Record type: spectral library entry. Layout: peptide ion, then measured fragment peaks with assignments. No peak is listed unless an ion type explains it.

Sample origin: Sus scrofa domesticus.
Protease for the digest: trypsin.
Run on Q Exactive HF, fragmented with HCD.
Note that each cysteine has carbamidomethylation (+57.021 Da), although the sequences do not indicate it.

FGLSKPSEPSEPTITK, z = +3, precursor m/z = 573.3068
120.081,100 = immonium F
129.103,48 = y(1)-18
130.086,6 = y(1)-17
143.119,3 = GL-28 internal
147.113,7 = y(1)
157.097,6 = PS-28 internal
167.081,6 = PS-18 internal
171.112,5 = GL internal
177.103,13 = a(2)
181.098,8 = PT-18 internal
185.092,8 = PS internal
198.124,7 = SK-18 internal
199.108,6 = PT internal
205.097,18 = b(2)
216.134,31 = SK internal
230.150,5 = y(2)-18
248.161,16 = y(2)
280.176,4 = y(5)(2+)
296.125,11 = PSE-18 internal
314.135,16 = PSE internal
361.245,5 = y(3)
411.188,4 = PSEP internal
413.241,6 = PTIT internal
436.740,17 = y(8)(2+)
442.230,4 = KPSE internal
462.291,4 = y(4)
541.336,3 = y(5)-18
559.346,43 = y(5)
593.307,9 = y(11)(2+)
657.351,4 = y(12)(2+)
670.376,6 = y(6)-18
688.388,6 = y(6)
757.414,4 = y(14)(2+)
775.419,18 = y(7)
776.909,3 = y(15)-18(2+)
785.922,5 = y(15)(2+)
786.425,8 = y(15)(2+) M+1
846.434,13 = b(8)
854.465,3 = y(8)-18
872.473,28 = y(8)
1012.505,4 = b(10)-18
1167.592,6 = y(11)-18
1185.604,26 = y(11)
Probability: 99%

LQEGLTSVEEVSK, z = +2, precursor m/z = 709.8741
101.071,5 = immonium Q
102.055,5 = immonium E
129.103,10 = y(1)-18
147.113,12 = y(1)
187.072,5 = EG internal
214.155,11 = a(2)
216.135,5 = y(2)-18
225.124,44 = b(2)-17
230.113,4 = QE-28 internal
234.145,29 = y(2)
241.082,8 = EE-18 internal
242.150,100 = b(2)
258.109,14 = QE internal
259.091,7 = EE internal
300.155,8 = EGL internal
315.131,8 = QEG internal
333.213,17 = y(3)
358.163,8 = VEE internal
371.194,15 = b(3)
401.203,4 = EGLT internal
410.204,4 = b(4)-18
411.186,10 = b(4)-17
417.198,5 = TSVE internal
428.217,8 = b(4)
444.244,6 = y(4)-18
445.193,10 = SVEE internal
462.256,21 = y(4)
513.303,6 = a(5)
541.298,4 = b(5)
573.292,6 = y(5)-18
591.298,26 = y(5)
644.325,17 = y(12)-18(2+)
690.367,12 = y(6)
777.397,27 = y(7)
878.446,48 = y(8)
991.530,10 = y(9)
1048.553,38 = y(10)
1159.585,15 = y(11)-18
1177.597,62 = y(11)
1288.628,8 = y(12)-17
Probability: 99%